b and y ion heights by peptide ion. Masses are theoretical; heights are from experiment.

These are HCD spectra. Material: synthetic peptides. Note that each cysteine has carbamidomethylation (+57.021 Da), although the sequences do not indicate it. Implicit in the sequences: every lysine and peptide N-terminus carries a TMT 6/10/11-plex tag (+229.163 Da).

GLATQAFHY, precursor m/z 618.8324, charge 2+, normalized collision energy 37
1) mz=287.192 i=0.05 id=b(1)
2) mz=319.140 i=0.55 id=y(2)
3) mz=400.276 i=0.14 id=b(2)
4) mz=466.208 i=0.05 id=y(3)
5) mz=471.313 i=0.29 id=b(3)
6) mz=528.295 i=0.03 id=b(8)^2
7) mz=572.361 i=0.28 id=b(4)
8) mz=700.419 i=0.77 id=b(5)
9) mz=771.456 i=1.00 id=b(6)
10) mz=918.525 i=0.38 id=b(7)

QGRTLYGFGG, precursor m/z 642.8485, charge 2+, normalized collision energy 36
1) mz=133.061 i=0.53 id=y(2)
2) mz=280.129 i=0.64 id=y(3)
3) mz=337.151 i=0.17 id=y(4)
4) mz=358.229 i=0.53 id=b(1)
5) mz=393.245 i=0.35 id=b(5)^2
6) mz=415.250 i=0.12 id=b(2)
7) mz=474.777 i=0.57 id=b(6)^2
8) mz=500.214 i=0.19 id=y(5)
9) mz=503.288 i=1.00 id=b(7)^2
10) mz=571.351 i=0.16 id=b(3)
11) mz=576.822 i=0.93 id=b(8)^2
12) mz=605.333 i=0.52 id=b(9)^2
13) mz=613.298 i=0.04 id=y(6)
14) mz=672.399 i=0.07 id=b(4)
15) mz=785.483 i=0.10 id=b(5)
16) mz=870.447 i=0.04 id=y(8)
17) mz=927.468 i=0.42 id=y(9)
18) mz=948.546 i=0.11 id=b(6)
19) mz=1005.568 i=0.26 id=b(7)

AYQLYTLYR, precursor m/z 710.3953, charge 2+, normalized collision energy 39
1) mz=175.119 i=1.00 id=y(1)
2) mz=301.207 i=0.51 id=b(1)
3) mz=338.182 i=0.13 id=y(2)
4) mz=451.266 i=0.09 id=y(3)
5) mz=464.271 i=0.28 id=b(2)
6) mz=552.314 i=0.08 id=y(4)
7) mz=592.329 i=0.67 id=b(3)
8) mz=705.413 i=0.64 id=b(4)
9) mz=715.377 i=0.11 id=y(5)
10) mz=828.461 i=0.11 id=y(6)
11) mz=868.477 i=0.26 id=b(5)
12) mz=956.520 i=0.11 id=y(7)
13) mz=969.524 i=0.25 id=b(6)
14) mz=1082.608 i=0.08 id=b(7)
15) mz=1119.583 i=0.20 id=y(8)

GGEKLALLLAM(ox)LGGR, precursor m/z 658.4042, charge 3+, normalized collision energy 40
1) mz=175.119 i=0.23 id=y(1)
2) mz=232.140 i=0.04 id=y(2)
3) mz=287.192 i=0.06 id=b(1)
4) mz=289.162 i=0.11 id=y(3)
5) mz=344.213 i=0.03 id=b(2)
6) mz=402.246 i=0.17 id=y(4)
7) mz=415.760 i=0.21 id=b(4)^2
8) mz=472.302 i=0.34 id=b(5)^2
9) mz=473.256 i=0.13 id=b(3)
10) mz=507.821 i=0.84 id=b(6)^2
11) mz=549.281 i=0.01 id=y(5)
12) mz=564.363 i=1.00 id=b(7)^2
13) mz=620.318 i=0.02 id=y(6)
14) mz=620.905 i=0.97 id=b(8)^2
15) mz=677.447 i=0.45 id=b(9)^2
16) mz=712.966 i=0.34 id=b(10)^2
17) mz=733.403 i=0.03 id=y(7)
18) mz=786.483 i=0.06 id=b(11)^2
19) mz=830.514 i=0.03 id=b(4)
20) mz=843.025 i=0.06 id=b(12)^2
21) mz=846.487 i=0.02 id=y(8)
22) mz=900.047 i=0.01 id=b(14)^2
23) mz=943.598 i=0.03 id=b(5)
24) mz=959.571 i=0.01 id=y(9)
25) mz=1014.635 i=0.04 id=b(6)
26) mz=1030.608 i=0.01 id=y(10)
27) mz=1127.719 i=0.03 id=b(7)
28) mz=1240.803 i=0.02 id=b(8)
29) mz=1353.887 i=0.02 id=b(9)

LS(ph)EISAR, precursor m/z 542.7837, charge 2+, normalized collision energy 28
1) mz=175.119 i=1.00 id=y(1)
2) mz=246.156 i=0.29 id=y(2)
3) mz=333.188 i=0.78 id=y(3)
4) mz=343.254 i=0.36 id=b(1)
5) mz=446.272 i=0.80 id=y(4)
6) mz=510.253 i=0.26 id=b(2)
7) mz=575.315 i=0.69 id=y(5)
8) mz=639.295 i=0.19 id=b(3)
9) mz=742.313 i=0.06 id=y(6)
10) mz=752.379 i=0.28 id=b(4)